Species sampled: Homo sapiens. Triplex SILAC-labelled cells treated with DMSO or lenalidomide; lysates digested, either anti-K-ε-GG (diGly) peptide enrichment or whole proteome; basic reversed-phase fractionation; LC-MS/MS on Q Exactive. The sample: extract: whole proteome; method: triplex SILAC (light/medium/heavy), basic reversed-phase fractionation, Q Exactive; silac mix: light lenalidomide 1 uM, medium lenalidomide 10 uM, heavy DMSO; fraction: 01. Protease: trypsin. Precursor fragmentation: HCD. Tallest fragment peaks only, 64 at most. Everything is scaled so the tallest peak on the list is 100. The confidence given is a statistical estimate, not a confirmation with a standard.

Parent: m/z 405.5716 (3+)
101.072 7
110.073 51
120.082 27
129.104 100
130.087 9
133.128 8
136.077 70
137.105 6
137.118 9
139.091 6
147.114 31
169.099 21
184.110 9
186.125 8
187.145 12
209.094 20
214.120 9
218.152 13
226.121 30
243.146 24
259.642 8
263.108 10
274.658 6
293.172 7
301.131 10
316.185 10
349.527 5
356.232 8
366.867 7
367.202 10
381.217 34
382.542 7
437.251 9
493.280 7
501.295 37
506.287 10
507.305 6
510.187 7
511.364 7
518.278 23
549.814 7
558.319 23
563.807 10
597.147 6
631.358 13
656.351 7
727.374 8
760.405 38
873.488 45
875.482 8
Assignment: VNKIEIHYAK
P(correct): 0.99
Elemental formula: C56H91N15O15
Calculated monoisotopic mass: 1213.6819 Da
Order not shown by the fragments: none
Identified fragments:
101.072 7 unassigned
110.073 51 immonium H
120.082 27 unassigned
129.104 100 y1-H2O+
130.087 9 y1-NH3+
133.128 8 unassigned
136.077 70 immonium Y
137.105 6 unassigned
137.118 9 unassigned
139.091 6 unassigned
147.114 31 y1+
169.099 21 unassigned
184.110 9 unassigned
186.125 8 a2+
187.145 12 unassigned
209.094 20 unassigned
214.120 9 b2+
218.152 13 y2+
226.121 30 unassigned
243.146 24 internal-NK
259.642 8 y4++
263.108 10 unassigned
274.658 6 unassigned
293.172 7 unassigned
301.131 10 internal-HY
316.185 10 y5++
349.527 5 unassigned
356.232 8 internal-NKI
366.867 7 unassigned
367.202 10 unassigned
381.217 34 y3+
382.542 7 unassigned
437.251 9 y7++
493.280 7 internal-IEIH
501.295 37 y8++
506.287 10 unassigned
507.305 6 unassigned
510.187 7 unassigned
511.364 7 unassigned
518.278 23 y4+
549.814 7 unassigned
558.319 23 y9++
563.807 10 unassigned
597.147 6 unassigned
631.358 13 y5+
656.351 7 unassigned
727.374 8 unassigned
760.405 38 y6+
873.488 45 y7+
875.482 8 unassigned